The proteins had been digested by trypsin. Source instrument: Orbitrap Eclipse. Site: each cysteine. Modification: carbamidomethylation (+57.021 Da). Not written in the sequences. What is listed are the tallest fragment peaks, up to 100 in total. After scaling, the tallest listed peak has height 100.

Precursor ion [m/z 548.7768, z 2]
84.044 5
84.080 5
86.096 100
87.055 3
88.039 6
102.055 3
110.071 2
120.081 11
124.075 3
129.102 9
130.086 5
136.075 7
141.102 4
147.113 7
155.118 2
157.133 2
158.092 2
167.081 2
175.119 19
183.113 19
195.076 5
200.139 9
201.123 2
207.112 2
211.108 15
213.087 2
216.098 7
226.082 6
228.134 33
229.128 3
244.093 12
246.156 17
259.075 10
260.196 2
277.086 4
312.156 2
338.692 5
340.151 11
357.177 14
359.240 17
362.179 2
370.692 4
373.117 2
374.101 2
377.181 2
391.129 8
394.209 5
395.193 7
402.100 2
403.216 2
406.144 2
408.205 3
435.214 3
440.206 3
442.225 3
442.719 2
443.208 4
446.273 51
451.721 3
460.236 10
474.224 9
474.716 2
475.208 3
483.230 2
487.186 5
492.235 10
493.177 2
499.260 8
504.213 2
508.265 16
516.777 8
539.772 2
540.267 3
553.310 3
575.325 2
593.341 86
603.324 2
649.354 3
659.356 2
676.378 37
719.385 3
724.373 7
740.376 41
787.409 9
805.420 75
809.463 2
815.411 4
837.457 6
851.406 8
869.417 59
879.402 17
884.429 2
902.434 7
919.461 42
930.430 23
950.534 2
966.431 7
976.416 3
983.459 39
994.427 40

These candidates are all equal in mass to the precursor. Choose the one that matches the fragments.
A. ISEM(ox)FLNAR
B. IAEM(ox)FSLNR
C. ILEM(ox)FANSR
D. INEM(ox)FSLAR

INEM(ox)FSLAR, option D. Compare the matched b and y ions: 6 for A, 3 for B, 3 for C and 14 for D.

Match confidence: 99%
Matched peaks: 175.119 = y1 | 246.156 = y2 | 359.240 = y3 | 446.273 = y4 | 593.341 = y5 | 740.376 = y6 | 370.692 = y6++ | 869.417 = y7 | 435.214 = y7++ | 983.459 = y8 | 492.235 = y8++ | 228.134 = b2 | 357.177 = b3 | 504.213 = b4 | 158.092 = y1-NH3 | 229.128 = y2-NH3 | 575.325 = y5-H2O | 676.378 = y6-CH4SO | 338.692 = y6-CH4SO++ | 362.179 = y6-NH3++ | 805.420 = y7-CH4SO | 403.216 = y7-CH4SO++ | 919.461 = y8-CH4SO | 966.431 = y8-NH3 | 460.236 = y8-CH4SO++ | 483.230 = y8-H2O++ | 211.108 = b2-NH3 | 340.151 = b3-NH3 | 487.186 = b4-NH3 | 200.139 = a2 | 516.777 = p-CH4SO++ | 539.772 = p-H2O++ | 540.267 = p-NH3++ | 183.113 = internal-SL-H2O | 201.123 = internal-SL | 216.098 = internal-NE-CO | 226.082 = internal-NE-H2O | 244.093 = internal-NE | 259.075 = internal-EM(ox)-H2O | 277.086 = internal-EM(ox) | 373.117 = internal-NEM(ox)-H2O | 391.129 = internal-NEM(ox) | 84.044 = imm(E-H2O) | 86.096 = imm(L/I) | 87.055 = imm(N) | 102.055 = imm(E) | 120.081 = imm(F)